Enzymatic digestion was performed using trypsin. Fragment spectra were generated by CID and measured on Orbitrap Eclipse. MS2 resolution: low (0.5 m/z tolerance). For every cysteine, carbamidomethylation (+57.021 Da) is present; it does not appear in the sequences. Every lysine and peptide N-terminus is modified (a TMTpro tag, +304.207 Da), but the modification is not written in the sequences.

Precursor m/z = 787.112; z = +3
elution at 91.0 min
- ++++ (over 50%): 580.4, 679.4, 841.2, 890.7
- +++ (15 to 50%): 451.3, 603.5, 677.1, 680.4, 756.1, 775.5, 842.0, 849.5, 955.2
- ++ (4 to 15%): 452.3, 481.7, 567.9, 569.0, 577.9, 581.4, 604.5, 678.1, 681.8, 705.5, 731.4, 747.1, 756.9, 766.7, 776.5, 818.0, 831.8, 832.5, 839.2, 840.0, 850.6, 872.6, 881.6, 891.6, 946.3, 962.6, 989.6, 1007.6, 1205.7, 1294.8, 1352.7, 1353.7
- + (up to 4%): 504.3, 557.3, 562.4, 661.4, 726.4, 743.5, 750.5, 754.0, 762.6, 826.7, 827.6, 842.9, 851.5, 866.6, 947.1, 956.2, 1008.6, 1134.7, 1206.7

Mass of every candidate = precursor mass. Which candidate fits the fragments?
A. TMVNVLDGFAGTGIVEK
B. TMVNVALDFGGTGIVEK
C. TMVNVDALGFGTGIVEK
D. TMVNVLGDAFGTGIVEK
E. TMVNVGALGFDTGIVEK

D

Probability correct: 99%
Assignments: y1 451.3, y2 580.4, y3 679.4, y7 1007.6, y8++ 577.9, b4 750.5, b6 962.6, b8 1134.7, b8++ 567.9, b9 1205.7, b9++ 603.5, b10 1352.7, b10++ 677.1, b11++ 705.5, b14++ 841.2, b15++ 890.7, b16++ 955.2, y2-H2O 562.4, y3-H2O 661.4, y7-H2O 989.6, b13-H2O++ 775.5, b15-H2O++ 881.6, b16-H2O++ 946.3, b12-H2O++ or y12-H2O++ 747.1, y12++ or b12++ 756.1, y5 or b5 849.5, y1 isotope 452.3, y2 isotope 581.4, y3 isotope 680.4, y7 isotope 1008.6, b9 isotope 1206.7, b10 isotope 1353.7